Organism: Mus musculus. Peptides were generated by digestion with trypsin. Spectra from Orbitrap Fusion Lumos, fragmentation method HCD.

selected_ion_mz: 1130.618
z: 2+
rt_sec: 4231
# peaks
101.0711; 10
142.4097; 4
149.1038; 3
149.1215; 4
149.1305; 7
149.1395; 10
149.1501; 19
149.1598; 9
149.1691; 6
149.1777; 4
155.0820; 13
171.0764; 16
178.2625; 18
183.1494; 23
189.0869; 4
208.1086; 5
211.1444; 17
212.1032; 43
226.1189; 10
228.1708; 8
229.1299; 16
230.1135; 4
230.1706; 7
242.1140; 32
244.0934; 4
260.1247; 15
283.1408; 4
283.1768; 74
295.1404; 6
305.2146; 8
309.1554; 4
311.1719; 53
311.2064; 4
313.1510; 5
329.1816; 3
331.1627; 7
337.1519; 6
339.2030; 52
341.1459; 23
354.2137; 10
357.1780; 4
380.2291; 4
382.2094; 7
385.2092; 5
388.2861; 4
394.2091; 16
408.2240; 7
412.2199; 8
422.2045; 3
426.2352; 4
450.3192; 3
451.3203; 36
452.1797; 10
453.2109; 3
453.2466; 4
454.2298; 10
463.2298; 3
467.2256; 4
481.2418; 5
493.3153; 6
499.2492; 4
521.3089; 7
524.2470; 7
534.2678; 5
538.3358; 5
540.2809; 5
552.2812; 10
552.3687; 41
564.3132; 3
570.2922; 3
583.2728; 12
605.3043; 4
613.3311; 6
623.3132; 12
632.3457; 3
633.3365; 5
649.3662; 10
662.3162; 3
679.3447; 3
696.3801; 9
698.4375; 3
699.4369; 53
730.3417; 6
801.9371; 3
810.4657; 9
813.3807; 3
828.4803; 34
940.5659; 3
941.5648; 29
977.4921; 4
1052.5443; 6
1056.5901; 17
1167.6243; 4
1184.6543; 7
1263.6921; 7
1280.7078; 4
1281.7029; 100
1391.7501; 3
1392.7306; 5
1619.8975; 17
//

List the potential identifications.
TSAAPGGVPLQPQDLEFTK[+304.2071] - high

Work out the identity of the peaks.
y1 (451.3203), y2 (552.3687), y3 (699.4369), y4 (828.4803), y5 (941.5648), y6 (1056.5901), y7 (1184.6543), y8 (1281.7029), y11 (1619.8975), b2 (189.0869), b3 (260.1247), b4 (331.1627), y4-H2O (810.4657), y7-NH3 (1167.6243), y8-H2O (1263.6921), y9-H2O (1391.7501), y9-NH3 (1392.7306), y9-H2O 2+ (696.3801), y11-NH3 2+ (801.9371), b2-H2O (171.0764), b3-H2O (242.1140), b4-H2O (313.1510), b6-H2O (467.2256), b7-H2O (524.2470), b8-H2O (623.3132), internal PGG (212.1032), internal APG (226.1189), internal SAA (230.1135), internal APGG (283.1408), internal PGGV (311.1719), internal PLQ (339.2030), internal PQD (341.1459), internal QDL (357.1780), internal PGGVP (408.2240), internal PQDL (454.2298), internal PGGVPL (521.3089), internal PLQPQ (564.3132), internal PQDLE (583.2728), internal PLQPQD (679.3447), internal PQDLEF (730.3417), Imm-Q (101.0711), cleaved tag (305.2146)

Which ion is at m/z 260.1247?
The peak at m/z 260.1247 is the ion b3, which here means the first 3 residues (TSA), charge 1+.

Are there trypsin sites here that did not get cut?
Count: 0.

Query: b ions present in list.
b2, b3 and b4.

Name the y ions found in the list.
y1, y2, y3, y4, y5, y6, y7, y8 and y11.